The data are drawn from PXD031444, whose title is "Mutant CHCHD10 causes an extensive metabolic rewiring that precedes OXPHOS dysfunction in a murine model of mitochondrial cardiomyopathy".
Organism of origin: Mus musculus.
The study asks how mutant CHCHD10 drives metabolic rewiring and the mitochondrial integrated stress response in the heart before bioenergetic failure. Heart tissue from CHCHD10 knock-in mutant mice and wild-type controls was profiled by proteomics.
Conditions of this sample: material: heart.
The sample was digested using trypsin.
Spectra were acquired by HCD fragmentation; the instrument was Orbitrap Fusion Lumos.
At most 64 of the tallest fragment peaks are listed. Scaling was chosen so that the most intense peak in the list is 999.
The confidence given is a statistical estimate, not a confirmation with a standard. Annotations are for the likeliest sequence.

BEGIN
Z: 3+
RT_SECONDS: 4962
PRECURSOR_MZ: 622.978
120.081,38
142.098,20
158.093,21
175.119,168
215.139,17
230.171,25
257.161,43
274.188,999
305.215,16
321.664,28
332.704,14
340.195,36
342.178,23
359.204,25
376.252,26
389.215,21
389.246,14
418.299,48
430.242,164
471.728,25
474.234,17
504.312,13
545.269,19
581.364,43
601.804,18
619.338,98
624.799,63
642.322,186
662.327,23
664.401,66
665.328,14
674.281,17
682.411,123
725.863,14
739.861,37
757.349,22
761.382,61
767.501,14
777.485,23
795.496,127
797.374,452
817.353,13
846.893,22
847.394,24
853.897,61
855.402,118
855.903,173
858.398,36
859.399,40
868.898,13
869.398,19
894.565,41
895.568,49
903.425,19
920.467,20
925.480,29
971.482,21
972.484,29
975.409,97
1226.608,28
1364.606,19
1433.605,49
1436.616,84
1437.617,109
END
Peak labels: 274.19 y2; 175.12 y1; 619.34 b3; 624.80 y10++; 257.16 y2-NH3; 120.08 immonium F; 925.48 y7; 376.25 b1; 389.22 y3; 158.09 y1-NH3; 305.22 cleaved tag; 665.33 y5; 504.31 b2
Putative IDs: {"[TMTpro]-AQDTAELFFEDVR with a sodium ion in place of a proton (+21.982 Da); the site is not settled": "probable, 90%"}
Organism: Mus musculus; Observed mass: 1865.912 Da